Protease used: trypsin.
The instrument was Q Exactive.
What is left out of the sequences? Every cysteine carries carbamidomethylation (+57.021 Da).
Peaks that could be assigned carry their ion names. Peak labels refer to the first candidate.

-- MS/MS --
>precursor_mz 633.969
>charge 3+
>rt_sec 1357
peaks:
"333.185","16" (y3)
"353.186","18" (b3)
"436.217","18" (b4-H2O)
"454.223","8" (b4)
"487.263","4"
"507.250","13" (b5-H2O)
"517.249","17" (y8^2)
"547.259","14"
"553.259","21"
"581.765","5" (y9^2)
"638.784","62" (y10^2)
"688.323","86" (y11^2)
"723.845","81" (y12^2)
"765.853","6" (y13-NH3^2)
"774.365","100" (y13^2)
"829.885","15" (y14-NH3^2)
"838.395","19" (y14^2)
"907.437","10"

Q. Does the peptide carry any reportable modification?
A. Yes, specifically cyclisation to pyroglutamate on the N-terminus.

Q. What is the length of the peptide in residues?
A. 16 residues long.

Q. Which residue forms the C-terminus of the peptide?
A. R, that is, arginine.

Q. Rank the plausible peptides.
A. (-17.03)-QLQTAVNEERYHDASR [very high]

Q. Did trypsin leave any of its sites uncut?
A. Uncut after R10; total 1.